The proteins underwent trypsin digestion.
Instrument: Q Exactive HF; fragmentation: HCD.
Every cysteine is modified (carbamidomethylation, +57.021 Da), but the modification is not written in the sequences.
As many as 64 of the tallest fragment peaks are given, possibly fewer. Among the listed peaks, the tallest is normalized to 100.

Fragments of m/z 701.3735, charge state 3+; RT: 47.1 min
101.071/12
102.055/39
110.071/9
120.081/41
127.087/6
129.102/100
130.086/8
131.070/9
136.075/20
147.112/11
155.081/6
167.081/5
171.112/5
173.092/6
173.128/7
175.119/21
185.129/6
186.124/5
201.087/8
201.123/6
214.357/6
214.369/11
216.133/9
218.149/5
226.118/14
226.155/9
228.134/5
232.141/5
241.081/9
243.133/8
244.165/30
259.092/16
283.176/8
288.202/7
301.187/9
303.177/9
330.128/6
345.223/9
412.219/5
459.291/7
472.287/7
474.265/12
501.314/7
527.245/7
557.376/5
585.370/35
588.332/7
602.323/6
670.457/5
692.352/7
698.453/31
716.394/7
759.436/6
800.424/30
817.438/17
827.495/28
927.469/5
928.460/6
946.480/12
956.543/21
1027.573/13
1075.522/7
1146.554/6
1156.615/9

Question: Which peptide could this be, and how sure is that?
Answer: RLTTIIEEAEETQESKPK (confidence 0.99)

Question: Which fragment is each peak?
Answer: immonium Q at 101.071, immonium E at 102.055, b2-NH3(2+) at 127.087, y1-H2O at 129.102, y1-NH3 at 130.086, y1 at 147.112, b3(2+) at 186.124, y2-H2O at 226.155, b4-NH3(2+) at 228.134, y2 at 244.165, internal-EEA at 330.128, y4 at 459.291, b4 at 472.287, a5 at 557.376, b5 at 585.370, y5 at 588.332, a6 at 670.457, b6 at 698.453, y6 at 716.394, y7 at 817.438, b7 at 827.495, y8 at 946.480, b8 at 956.543, b9 at 1027.573, y9 at 1075.522, y10 at 1146.554, b10 at 1156.615